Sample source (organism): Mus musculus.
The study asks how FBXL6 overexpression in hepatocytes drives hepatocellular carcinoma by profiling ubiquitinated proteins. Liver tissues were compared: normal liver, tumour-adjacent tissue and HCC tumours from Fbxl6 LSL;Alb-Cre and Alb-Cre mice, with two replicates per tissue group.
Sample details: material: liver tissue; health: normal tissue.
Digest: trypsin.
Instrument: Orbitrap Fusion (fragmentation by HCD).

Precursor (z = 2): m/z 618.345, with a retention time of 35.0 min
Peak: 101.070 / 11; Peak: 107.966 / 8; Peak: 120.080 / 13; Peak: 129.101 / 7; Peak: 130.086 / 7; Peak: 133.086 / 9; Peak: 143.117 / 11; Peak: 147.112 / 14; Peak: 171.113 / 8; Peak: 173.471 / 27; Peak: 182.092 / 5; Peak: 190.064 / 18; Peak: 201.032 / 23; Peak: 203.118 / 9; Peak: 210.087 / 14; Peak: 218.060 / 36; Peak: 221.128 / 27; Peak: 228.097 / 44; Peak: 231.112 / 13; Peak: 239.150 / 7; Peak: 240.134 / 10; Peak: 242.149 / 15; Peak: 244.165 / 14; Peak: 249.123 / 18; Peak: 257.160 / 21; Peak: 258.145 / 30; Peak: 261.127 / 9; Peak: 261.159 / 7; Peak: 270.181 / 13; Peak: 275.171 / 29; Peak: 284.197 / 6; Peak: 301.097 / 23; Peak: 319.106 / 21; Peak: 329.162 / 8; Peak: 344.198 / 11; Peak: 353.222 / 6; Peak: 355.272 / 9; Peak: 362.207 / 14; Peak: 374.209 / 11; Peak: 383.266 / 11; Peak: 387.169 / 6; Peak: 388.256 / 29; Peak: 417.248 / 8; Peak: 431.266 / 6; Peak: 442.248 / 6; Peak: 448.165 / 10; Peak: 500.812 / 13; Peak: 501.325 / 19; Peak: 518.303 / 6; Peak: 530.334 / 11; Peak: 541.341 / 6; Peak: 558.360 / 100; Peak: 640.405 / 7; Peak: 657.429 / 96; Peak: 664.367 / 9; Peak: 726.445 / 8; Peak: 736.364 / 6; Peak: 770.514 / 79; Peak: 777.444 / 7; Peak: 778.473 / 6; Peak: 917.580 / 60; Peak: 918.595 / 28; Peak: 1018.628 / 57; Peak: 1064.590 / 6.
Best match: GC[+57.0215]TFLVGLIQK
Confidence: secure
Chemical formula: C56H94N14O15S | Calculated mass: 1234.6744 Da | Cleavages seen: 8 of 10 | Order not fixed by the main ion series: G1-C2, G7-L8
Peak assignments:
558.360 → y5
657.429 → y6
770.514 → y7
917.580 → y8
1018.628 → y9
218.060 → b2
258.145 → y2-17
275.171 → y2
388.256 → y3
221.128 → int TF-28
301.097 → b3-18
319.106 → b3
257.160 → y2-18
249.123 → int TF
190.064 → a2
242.149 → int IQ
147.112 → y1
362.207 → int TFL
231.112 → int TF-18
120.080 → imm. F
500.812 → y9-18(2+)
270.181 → int LVG
101.070 → imm. Q
143.117 → int GL-28
383.266 → int LVGL
344.198 → int TFL-18
448.165 → b4-18
171.113 → int GL
417.248 → int FLVG
261.159 → int FL
129.101 → y1-18
130.086 → y1-17
640.405 → y6-17
284.197 → int GLI